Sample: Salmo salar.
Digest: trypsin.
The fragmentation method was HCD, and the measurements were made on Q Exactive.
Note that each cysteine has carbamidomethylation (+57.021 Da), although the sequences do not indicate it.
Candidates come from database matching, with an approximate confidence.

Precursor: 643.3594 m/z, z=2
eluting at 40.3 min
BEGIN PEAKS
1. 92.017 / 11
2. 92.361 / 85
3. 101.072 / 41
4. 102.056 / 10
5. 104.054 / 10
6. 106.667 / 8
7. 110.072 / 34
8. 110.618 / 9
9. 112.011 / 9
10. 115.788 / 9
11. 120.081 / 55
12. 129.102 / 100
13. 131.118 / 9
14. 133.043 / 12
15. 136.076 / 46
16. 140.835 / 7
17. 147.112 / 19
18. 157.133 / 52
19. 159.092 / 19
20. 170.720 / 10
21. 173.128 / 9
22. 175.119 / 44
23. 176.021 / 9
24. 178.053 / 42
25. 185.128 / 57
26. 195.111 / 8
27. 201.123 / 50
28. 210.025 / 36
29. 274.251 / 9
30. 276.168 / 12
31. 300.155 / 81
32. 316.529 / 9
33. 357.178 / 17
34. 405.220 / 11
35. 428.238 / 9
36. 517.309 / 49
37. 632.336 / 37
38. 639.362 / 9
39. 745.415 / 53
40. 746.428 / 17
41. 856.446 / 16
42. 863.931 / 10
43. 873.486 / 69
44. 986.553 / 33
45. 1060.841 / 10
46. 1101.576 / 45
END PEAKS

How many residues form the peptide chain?
11 residues.

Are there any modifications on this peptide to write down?
No, nothing to report.

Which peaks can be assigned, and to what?
101.072 -> Imm-Q; 157.133 -> a2; 175.119 -> y1; 185.128 -> b2; 276.168 -> y2; 300.155 -> b3; 357.178 -> DLQ internal; 428.238 -> y7-H2O^2+; 517.309 -> y4; 632.336 -> y5; 745.415 -> y6; 856.446 -> y7-NH3; 873.486 -> y7; 986.553 -> y8; 1101.576 -> y9

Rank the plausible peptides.
LADLQIDQLTR, probability 99%

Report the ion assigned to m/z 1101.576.
m/z 1101.576, ion y9, the last 9 residues (DLQIDQLTR), charge 1+.

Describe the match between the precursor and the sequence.
With a calculated m/z of 643.3592, the error comes to +0.4 ppm.

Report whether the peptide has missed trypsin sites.
The peptide contains none.

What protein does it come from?
Prefoldin subunit 1 (PFD1, B5XEW9), residues 29 to 39.